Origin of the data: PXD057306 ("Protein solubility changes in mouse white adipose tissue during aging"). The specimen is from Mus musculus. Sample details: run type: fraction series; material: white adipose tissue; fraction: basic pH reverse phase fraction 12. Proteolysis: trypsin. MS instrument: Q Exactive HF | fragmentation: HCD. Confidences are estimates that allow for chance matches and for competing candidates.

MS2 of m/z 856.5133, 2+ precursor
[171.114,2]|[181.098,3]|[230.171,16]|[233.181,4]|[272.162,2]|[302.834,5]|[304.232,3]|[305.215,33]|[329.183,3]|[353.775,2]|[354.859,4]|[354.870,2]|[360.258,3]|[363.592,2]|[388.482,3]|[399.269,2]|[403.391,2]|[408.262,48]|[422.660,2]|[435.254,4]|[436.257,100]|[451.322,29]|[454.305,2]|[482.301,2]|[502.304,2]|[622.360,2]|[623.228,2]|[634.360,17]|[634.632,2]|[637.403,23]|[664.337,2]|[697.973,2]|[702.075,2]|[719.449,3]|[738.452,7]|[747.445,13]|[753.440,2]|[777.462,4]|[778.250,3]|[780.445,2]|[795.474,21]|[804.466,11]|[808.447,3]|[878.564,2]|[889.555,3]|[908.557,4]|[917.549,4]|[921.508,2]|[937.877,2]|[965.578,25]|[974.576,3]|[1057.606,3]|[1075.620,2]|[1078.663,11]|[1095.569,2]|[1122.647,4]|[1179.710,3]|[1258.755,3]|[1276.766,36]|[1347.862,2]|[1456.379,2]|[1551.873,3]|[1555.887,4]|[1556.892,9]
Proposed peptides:
1) [+304.2071]-MPTLGLGTWK[+304.2071] (0.99)
Modified residues: a TMTpro tag on the N-terminus and a TMTpro tag on K10 | Elemental formula: C67[13C]14H132N14[15N]4O19S | Mass error: +7.7 ppm | Share of listed intensity explained: 78% | Bonds covered: 9 of 9 | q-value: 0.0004 | From protein: Aldo-keto reductase family 1 member B1 (Akr1b1, P45376)
Fragment matches:
[171.114,2] <internal LG>|[181.098,3] <unknown>|[230.171,16] <unknown>|[233.181,4] <unknown>|[272.162,2] <internal TLG>|[302.834,5] <unknown>|[304.232,3] <unknown>|[305.215,33] <tag ion>|[329.183,3] <internal GLGT>|[353.775,2] <unknown>|[354.859,4] <unknown>|[354.870,2] <unknown>|[360.258,3] <unknown>|[363.592,2] <unknown>|[388.482,3] <unknown>|[399.269,2] <unknown>|[403.391,2] <unknown>|[408.262,48] <a1>|[422.660,2] <unknown>|[435.254,4] <unknown>|[436.257,100] <b1>|[451.322,29] <y1>|[454.305,2] <unknown>|[482.301,2] <internal PTLGL>|[502.304,2] <unknown>|[622.360,2] <unknown>|[623.228,2] <unknown>|[634.360,17] <b3>|[634.632,2] <unknown>|[637.403,23] <y2>|[664.337,2] <unknown>|[697.973,2] <unknown>|[702.075,2] <unknown>|[719.449,3] <a4>|[738.452,7] <y3>|[747.445,13] <b4>|[753.440,2] <unknown>|[777.462,4] <y4-H2O>|[778.250,3] <unknown>|[780.445,2] <unknown>|[795.474,21] <y4>|[804.466,11] <b5>|[808.447,3] <unknown>|[878.564,2] <unknown>|[889.555,3] <a6>|[908.557,4] <y5>|[917.549,4] <b6>|[921.508,2] <unknown>|[937.877,2] <unknown>|[965.578,25] <y6>|[974.576,3] <b7>|[1057.606,3] <b8-H2O>|[1075.620,2] <b8>|[1078.663,11] <y7>|[1095.569,2] <unknown>|[1122.647,4] <unknown>|[1179.710,3] <y8>|[1258.755,3] <y9-H2O>|[1276.766,36] <y9>|[1347.862,2] <unknown>|[1456.379,2] <unknown>|[1551.873,3] <unknown>|[1555.887,4] <unknown>|[1556.892,9] <unknown>